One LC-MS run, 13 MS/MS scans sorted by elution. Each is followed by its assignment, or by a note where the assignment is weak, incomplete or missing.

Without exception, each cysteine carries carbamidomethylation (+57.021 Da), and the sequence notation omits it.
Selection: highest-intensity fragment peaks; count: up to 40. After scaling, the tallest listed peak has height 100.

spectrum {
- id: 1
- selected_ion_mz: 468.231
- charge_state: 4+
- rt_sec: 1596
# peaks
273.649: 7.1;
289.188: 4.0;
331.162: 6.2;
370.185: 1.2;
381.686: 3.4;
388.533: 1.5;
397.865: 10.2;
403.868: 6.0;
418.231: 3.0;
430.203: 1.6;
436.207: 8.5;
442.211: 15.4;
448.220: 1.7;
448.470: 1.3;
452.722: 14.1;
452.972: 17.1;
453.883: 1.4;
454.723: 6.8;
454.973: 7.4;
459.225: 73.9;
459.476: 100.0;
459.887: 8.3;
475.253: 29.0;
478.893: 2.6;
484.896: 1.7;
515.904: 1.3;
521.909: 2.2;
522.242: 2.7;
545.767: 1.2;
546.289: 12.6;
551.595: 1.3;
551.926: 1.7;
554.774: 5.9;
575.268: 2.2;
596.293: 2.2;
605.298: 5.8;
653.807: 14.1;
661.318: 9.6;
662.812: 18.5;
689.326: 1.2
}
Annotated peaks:
289.188 y3
418.231 y4
475.253 y5
546.289 y6
273.649 y6 2+
661.318 y7
331.162 y7 2+
381.686 y8 2+
554.774 b12 2+
370.185 b12 3+
605.298 b13 2+
403.868 b13 3+
662.812 b14 2+
442.211 b14 3+
484.896 b16 3+
551.595 b18 3+
575.268 b19 3+
545.767 b12-H2O 2+
596.293 b13-H2O 2+
653.807 b14-H2O 2+
689.326 b15-H2O 2+
551.926 b18 3+ isotope
First choice: AEHSAGKPTAGTTDAGEAAK 90%
Mods: none; Chemical formula: C76H124N24O31; Organism: Mus musculus; Measured neutral mass: 1868.895 Da

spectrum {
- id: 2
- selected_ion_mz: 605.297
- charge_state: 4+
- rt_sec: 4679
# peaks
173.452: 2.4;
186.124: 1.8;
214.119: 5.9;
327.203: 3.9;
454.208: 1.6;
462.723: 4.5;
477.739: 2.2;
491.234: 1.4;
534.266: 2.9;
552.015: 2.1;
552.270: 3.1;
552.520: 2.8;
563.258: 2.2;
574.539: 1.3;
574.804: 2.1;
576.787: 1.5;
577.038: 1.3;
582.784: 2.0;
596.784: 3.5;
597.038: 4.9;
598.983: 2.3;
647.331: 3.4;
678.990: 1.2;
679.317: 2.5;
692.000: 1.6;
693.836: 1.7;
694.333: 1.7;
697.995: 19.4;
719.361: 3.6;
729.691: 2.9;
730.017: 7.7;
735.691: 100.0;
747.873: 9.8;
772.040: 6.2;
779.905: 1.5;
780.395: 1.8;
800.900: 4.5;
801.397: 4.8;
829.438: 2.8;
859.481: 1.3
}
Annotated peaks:
647.331 y11 2+
719.361 y13 2+
747.873 y14 2+
678.990 y18 3+
697.995 y19 3+
735.691 y20 3+
576.787 y21 4+
214.119 b2
327.203 b3
462.723 b8 2+
491.234 b9 2+
563.258 b11 2+
454.208 b8-NH3 2+
186.124 a2
577.038 y21 4+ isotope
First choice: NVLGHM(ox)QQGGSPTPFDRNFATK 90%
Mods: oxidation on M6; Chemical formula: C104H160N32O33S; Organism: Mus musculus; Measured neutral mass: 2417.159 Da

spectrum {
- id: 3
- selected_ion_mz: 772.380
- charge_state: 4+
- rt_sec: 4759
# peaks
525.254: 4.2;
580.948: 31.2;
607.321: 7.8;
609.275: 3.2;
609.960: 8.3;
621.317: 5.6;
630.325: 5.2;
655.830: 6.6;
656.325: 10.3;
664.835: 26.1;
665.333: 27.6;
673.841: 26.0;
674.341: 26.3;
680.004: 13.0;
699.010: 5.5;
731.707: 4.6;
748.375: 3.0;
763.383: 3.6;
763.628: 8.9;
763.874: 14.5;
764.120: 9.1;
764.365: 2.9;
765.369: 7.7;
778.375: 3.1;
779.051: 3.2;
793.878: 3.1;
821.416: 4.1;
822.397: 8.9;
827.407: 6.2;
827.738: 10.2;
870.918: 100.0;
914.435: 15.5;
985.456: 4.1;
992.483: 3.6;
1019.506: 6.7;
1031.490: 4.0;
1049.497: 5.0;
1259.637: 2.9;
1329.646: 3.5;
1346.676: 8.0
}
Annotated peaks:
778.375 y8
609.275 y15 2+
765.369 y18 2+
793.878 y19 2+
822.397 y20 2+
870.918 y21 2+
580.948 y21 3+
914.435 y22 2+
609.960 y22 3+
1019.506 y24 2+
680.004 y24 3+
699.010 y25 3+
674.341 b6
821.416 b7
992.483 b9
1049.497 b10
525.254 b10 2+
1259.637 b12
630.325 b12 2+
1346.676 b13
673.841 b13 2+
1031.490 b10-H2O
621.317 b12-H2O 2+
1329.646 b13-NH3
664.835 b13-H2O 2+
665.333 b13-NH3 2+
First choice: RESLTSFGNGPLSPGGPSKPGGGGGGPGSSSTSR 90%
Mods: none; Chemical formula: C127H204N42O48; Organism: Mus musculus; Measured neutral mass: 3085.491 Da

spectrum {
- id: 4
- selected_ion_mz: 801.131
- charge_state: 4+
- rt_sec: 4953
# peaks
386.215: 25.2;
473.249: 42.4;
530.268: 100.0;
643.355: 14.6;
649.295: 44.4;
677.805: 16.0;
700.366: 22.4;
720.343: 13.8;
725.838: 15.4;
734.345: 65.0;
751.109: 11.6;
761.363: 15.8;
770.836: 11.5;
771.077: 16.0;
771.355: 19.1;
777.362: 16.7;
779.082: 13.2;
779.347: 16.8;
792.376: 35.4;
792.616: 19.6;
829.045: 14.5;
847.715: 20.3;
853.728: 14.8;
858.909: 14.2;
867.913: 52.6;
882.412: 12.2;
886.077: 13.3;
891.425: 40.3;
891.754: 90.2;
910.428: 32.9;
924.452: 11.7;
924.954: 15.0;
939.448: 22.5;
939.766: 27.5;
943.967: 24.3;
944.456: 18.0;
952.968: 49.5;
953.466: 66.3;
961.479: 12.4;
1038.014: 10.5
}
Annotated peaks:
386.215 y3
473.249 y4
530.268 y5
643.355 y6
700.366 y7
961.479 y10
867.913 y17 2+
924.452 y18 2+
952.968 y19 2+
1038.014 y21 2+
649.295 b12 2+
677.805 b13 2+
734.345 b14 2+
853.728 b25 3+
891.425 b26 3+
910.428 b27 3+
939.448 b28 3+
944.456 y10-NH3
858.909 y17-H2O 2+
943.967 y19-H2O 2+
725.838 b14-NH3 2+
891.754 b26 3+ isotope
924.954 y18 2+ isotope
953.466 y19 2+ isotope
First choice: NMMNHSQVGQGIGIPSRTNSMSSSGLGSPNR 90%
Mods: none; Chemical formula: C127H213N45O46S3; Organism: Mus musculus; Measured neutral mass: 3200.495 Da

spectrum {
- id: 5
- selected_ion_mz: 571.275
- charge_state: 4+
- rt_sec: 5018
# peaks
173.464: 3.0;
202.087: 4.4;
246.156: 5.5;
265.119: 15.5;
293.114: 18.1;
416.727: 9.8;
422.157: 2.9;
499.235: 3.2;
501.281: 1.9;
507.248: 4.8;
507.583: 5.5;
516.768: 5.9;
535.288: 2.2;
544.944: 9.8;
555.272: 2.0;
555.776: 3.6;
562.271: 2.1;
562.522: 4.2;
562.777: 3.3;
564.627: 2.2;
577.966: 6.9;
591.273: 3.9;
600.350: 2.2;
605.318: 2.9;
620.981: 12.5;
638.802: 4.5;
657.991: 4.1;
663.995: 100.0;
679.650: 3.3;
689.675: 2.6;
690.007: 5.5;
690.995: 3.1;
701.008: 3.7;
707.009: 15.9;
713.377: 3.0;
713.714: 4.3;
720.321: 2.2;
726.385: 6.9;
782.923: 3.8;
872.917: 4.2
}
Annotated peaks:
246.156 y2
416.727 y7 2+
516.768 y9 2+
638.802 y11 2+
507.248 y13 3+
544.944 y14 3+
577.966 y15 3+
620.981 y16 3+
663.995 y17 3+
707.009 y18 3+
293.114 b2
422.157 b3
679.650 b17 3+
265.119 a2
507.583 y13 3+ isotope
First choice: YEEEVLSREDAEGRLMEAR 99%
Mods: none; Chemical formula: C94H152N28O36S; Organism: Mus musculus; Measured neutral mass: 2281.071 Da

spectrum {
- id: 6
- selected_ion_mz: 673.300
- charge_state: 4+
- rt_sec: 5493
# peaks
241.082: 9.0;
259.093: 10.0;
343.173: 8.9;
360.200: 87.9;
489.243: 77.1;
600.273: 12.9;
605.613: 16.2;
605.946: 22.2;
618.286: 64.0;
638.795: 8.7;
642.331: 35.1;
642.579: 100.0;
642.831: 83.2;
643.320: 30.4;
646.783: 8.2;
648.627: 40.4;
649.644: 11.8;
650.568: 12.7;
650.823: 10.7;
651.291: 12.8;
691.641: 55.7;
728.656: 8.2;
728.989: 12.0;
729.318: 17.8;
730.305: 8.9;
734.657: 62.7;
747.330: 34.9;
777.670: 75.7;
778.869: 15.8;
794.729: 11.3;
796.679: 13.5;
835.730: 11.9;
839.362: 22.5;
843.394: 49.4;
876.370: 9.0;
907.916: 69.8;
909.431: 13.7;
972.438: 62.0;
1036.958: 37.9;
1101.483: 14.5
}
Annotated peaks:
360.200 y3
489.243 y4
618.286 y5
747.330 y6
876.370 y7
778.869 b13 2+
843.394 b14 2+
907.916 b15 2+
605.613 b15 3+
972.438 b16 2+
648.627 b16 3+
1036.958 b17 2+
691.641 b17 3+
1101.483 b18 2+
734.657 b18 3+
777.670 b19 3+
796.679 b20 3+
839.362 b21 3+
343.173 y3-NH3
600.273 y5-H2O
729.318 y6-H2O
730.305 y6-NH3
241.082 internal-EE-H2O
259.093 internal-EE
605.946 b15 3+ isotope
First choice: VTSFRDLIHDQDEEEEEEEGQR 90%
Mods: none; Chemical formula: C110H168N32O47; Organism: Mus musculus; Measured neutral mass: 2689.171 Da

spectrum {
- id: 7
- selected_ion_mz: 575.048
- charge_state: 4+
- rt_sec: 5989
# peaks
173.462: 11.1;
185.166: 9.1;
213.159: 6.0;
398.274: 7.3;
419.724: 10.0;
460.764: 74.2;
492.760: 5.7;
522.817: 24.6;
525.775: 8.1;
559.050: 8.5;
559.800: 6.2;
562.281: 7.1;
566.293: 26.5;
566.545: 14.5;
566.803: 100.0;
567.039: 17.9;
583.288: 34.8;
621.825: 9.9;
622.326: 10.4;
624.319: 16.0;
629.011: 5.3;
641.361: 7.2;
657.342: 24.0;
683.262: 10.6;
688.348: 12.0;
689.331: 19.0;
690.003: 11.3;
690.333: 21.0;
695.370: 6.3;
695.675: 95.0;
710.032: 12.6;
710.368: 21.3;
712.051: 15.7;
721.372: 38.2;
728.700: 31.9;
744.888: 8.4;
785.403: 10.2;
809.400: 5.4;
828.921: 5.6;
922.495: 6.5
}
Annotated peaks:
460.764 y7 2+
566.803 y9 2+
624.319 y10 2+
688.348 y11 2+
744.888 y12 2+
695.675 y17 3+
728.700 y18 3+
213.159 b2
809.400 b7
525.775 b9 2+
583.288 b10 2+
689.331 b12 2+
185.166 a2
559.050 precursor-CH4SO 4+
First choice: IVNHPTM(ox)LQDPDVREFLEK 90%
Mods: oxidation on M7; Chemical formula: C101H161N27O32S; Organism: Mus musculus; Measured neutral mass: 2296.163 Da

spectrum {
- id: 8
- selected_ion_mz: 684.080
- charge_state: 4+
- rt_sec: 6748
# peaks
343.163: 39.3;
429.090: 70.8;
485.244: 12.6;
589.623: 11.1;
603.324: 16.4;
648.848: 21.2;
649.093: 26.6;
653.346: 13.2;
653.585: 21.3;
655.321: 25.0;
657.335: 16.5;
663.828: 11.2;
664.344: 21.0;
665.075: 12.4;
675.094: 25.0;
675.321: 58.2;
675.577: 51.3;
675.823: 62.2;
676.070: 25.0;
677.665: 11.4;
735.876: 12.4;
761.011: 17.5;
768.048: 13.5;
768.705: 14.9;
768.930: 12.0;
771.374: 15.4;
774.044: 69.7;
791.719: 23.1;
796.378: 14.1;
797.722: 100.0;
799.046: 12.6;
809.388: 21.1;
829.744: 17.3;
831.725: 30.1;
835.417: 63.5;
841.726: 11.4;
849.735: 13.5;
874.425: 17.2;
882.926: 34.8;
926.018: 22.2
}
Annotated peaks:
603.324 y6
735.876 y13 2+
809.388 y14 2+
882.926 y15 2+
774.044 y20 3+
797.722 y21 3+
835.417 y22 3+
343.163 b3
657.335 b6
771.374 b7
485.244 b9 2+
First choice: NDLASRNPTFM(ox)CLALHCIANVGSR 80%
Measured neutral mass: 2732.291 Da

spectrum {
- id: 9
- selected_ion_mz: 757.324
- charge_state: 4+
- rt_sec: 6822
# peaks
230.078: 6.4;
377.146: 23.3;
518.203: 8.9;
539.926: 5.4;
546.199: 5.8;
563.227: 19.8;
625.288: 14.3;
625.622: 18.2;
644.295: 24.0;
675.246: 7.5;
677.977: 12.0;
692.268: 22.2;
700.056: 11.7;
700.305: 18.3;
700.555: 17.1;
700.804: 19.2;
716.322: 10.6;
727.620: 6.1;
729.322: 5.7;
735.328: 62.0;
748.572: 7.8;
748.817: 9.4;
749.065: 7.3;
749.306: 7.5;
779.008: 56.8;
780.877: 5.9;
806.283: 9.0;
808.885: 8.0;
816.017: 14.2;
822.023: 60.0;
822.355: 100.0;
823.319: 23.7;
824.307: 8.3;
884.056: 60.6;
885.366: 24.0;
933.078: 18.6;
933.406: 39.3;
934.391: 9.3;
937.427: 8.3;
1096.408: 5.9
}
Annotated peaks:
808.885 y14 2+
937.427 y16 2+
625.288 y16 3+
644.295 y17 3+
677.977 y18 3+
716.322 y19 3+
735.328 y20 3+
779.008 y21 3+
822.023 y22 3+
884.056 y23 3+
933.078 y24 3+
700.056 y24 4+
230.078 b2
377.146 b3
563.227 b4
692.268 b5
1096.408 b9
546.199 b4-NH3
675.246 b5-NH3
806.283 b6-NH3
625.622 y16 3+ isotope
700.305 y24 4+ isotope
700.555 y24 4+ 2nd isotope
700.804 y24 4+ 3rd isotope
822.355 y22 3+ isotope
933.406 y24 3+ isotope
First choice: DNFWEMGDTGPCGPCSEIHYDRIGGR 90%
Mods: only the fixed ones; Chemical formula: C127H184N38O43S3; Organism: Mus musculus; Measured neutral mass: 3025.267 Da

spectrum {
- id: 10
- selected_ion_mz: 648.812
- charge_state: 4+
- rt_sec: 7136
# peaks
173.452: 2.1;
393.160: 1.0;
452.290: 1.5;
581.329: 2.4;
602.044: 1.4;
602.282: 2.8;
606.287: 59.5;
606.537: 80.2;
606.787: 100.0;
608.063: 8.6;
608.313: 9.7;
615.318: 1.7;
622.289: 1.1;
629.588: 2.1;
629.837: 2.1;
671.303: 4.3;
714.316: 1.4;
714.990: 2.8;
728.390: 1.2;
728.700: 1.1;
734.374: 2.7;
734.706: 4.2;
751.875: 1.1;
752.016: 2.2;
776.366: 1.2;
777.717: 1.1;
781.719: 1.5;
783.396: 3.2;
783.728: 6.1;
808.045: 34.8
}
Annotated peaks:
615.318 y10 2+
751.875 y12 2+
622.289 y15 3+
671.303 y16 3+
714.316 y17 3+
752.016 y18 3+
808.045 y20 3+
606.287 y20 4+
452.290 b5
581.329 b6
728.390 b7
606.537 y20 4+ isotope
606.787 y20 4+ 2nd isotope
First choice: GLPALEFSDCCLDSPHFRETLK 90%
Mods: only the fixed ones; Chemical formula: C113H174N30O36S2; Organism: Mus musculus; Measured neutral mass: 2591.219 Da

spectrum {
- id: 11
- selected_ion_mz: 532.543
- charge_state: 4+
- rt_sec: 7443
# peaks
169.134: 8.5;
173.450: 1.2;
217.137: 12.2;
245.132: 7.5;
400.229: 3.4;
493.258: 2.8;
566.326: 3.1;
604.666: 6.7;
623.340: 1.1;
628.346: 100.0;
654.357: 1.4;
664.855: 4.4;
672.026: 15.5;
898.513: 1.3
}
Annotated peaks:
654.357 y6
493.258 y9 2+
664.855 y12 2+
566.326 y15 3+
604.666 y16 3+
628.346 y17 3+
672.026 y18 3+
245.132 b2
400.229 b7 2+
217.137 a2
First choice: LMADVLRPFVPAYHGDVVK 90%
Mods: none; Chemical formula: C99H155N25O25S; Organism: Mus musculus; Measured neutral mass: 2126.143 Da

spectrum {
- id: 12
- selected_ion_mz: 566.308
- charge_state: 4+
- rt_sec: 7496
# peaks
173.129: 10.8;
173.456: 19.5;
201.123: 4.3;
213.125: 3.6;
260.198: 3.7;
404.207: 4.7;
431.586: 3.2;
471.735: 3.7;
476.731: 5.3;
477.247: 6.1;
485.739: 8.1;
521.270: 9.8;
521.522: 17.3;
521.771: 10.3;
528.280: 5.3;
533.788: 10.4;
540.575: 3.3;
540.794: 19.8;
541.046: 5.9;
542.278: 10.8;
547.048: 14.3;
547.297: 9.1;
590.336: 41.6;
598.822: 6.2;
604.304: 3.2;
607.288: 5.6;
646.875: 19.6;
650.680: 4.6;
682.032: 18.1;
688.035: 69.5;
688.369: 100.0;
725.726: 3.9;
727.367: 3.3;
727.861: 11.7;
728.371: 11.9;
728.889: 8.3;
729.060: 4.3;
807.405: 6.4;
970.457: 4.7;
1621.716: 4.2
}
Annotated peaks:
260.198 y2
477.247 y8 2+
533.788 y9 2+
590.336 y10 2+
646.875 y11 2+
431.586 y11 3+
688.035 y18 3+
725.726 y19 3+
201.123 b2
807.405 b8
404.207 b8 2+
970.457 b9
485.739 b9 2+
542.278 b10 2+
598.822 b11 2+
476.731 b9-H2O 2+
173.129 a2
688.369 y18 3+ isotope
First choice: SLLHSPGDYILLSADKYEIK 90%
Mods: none; Chemical formula: C104H164N24O32; Organism: Mus musculus; Measured neutral mass: 2261.203 Da

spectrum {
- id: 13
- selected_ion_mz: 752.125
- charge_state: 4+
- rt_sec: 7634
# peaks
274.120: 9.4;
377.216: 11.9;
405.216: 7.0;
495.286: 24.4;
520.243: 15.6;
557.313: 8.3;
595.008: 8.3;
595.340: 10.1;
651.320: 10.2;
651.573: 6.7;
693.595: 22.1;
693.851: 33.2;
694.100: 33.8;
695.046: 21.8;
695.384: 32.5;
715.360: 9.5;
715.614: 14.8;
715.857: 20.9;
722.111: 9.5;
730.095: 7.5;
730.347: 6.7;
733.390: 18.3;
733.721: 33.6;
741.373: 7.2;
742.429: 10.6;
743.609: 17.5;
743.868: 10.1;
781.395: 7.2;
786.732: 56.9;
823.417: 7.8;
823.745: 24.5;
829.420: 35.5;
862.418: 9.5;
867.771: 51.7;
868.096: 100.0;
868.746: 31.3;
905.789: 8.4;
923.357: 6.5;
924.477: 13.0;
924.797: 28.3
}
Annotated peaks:
742.429 y13 2+
495.286 y13 3+
557.313 y15 3+
595.008 y16 3+
695.046 y19 3+
733.390 y20 3+
786.732 y21 3+
829.420 y22 3+
867.771 y23 3+
924.477 y25 3+
715.360 y26 4+
405.216 b4
520.243 b5
923.357 b8
274.120 b3-H2O
595.340 y16 3+ isotope
695.384 y19 3+ isotope
715.614 y26 4+ isotope
733.721 y20 3+ isotope
First choice: FSGLDQCDGGWLADGSVRFPITTPRPR 90%
Mods: only the fixed ones; Chemical formula: C132H201N39O40S; Organism: Mus musculus; Measured neutral mass: 3004.471 Da

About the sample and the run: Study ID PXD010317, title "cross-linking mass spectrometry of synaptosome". Sample from Mus musculus. Sample conditions: run type: fraction series; strain: C57BL/6; material: cerebellum; extract: synaptosome fraction; treatment: DSSO cross-linking; fraction: SCX fraction 18. Digestion protease: trypsin. Fragment spectra were generated by CID and measured on LTQ Orbitrap Elite.